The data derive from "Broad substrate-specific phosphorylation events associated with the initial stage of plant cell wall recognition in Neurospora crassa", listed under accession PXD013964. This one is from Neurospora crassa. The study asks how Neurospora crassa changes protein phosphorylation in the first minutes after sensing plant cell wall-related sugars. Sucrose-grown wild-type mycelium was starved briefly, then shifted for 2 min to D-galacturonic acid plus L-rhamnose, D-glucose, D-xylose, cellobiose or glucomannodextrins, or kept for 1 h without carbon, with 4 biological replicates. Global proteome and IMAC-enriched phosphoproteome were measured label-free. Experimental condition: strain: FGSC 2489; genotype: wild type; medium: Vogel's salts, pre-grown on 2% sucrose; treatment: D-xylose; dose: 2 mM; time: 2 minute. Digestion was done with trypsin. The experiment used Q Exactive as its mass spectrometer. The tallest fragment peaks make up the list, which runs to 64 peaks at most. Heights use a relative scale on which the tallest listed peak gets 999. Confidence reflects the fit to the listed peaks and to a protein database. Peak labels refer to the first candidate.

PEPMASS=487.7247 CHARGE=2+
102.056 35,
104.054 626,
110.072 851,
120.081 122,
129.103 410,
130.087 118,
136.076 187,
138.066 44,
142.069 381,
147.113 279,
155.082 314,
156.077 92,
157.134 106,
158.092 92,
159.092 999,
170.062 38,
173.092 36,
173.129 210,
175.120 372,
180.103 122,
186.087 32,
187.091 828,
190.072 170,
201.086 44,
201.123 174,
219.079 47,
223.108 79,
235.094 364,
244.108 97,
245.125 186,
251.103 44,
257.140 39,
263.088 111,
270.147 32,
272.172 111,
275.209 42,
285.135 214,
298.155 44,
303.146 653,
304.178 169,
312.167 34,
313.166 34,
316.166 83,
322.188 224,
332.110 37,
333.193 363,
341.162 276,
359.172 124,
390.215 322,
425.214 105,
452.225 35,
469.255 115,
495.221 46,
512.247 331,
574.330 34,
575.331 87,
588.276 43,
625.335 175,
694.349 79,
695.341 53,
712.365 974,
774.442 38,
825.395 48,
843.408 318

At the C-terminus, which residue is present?
R = arginine.

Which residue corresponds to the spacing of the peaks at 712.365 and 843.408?
The difference is 131.043, which corresponds to methionine (M), residue mass 131.040.

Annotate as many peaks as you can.
175.120 [y1 +R] | 425.214 [y3 +YS] | 512.247 [y4 +S] | 625.335 [y5 +L] | 313.166 [y5(2+)] | 712.365 [y6 +S] | 843.408 [y7 +M] | 263.088 [b2 +MM] | 158.092 [y1-NH3] | 245.125 [y2-NH3] | 495.221 [y4-NH3] | 694.349 [y6-H2O] | 695.341 [y6-NH3] | 825.395 [y7-H2O] | 332.110 [b3-H2O] | 235.094 [a2] | 104.054 [M immonium] | 136.076 [Y immonium]

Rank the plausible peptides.
MMSLSYSR, 0.99

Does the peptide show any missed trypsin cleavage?
No.

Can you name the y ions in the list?
y1, y3, y4, y5, y6 and y7.

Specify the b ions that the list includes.
b2.

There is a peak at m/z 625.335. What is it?
The peak at m/z 625.335 comes from y5, that is, the last 5 residues (LSYSR), charge 1+.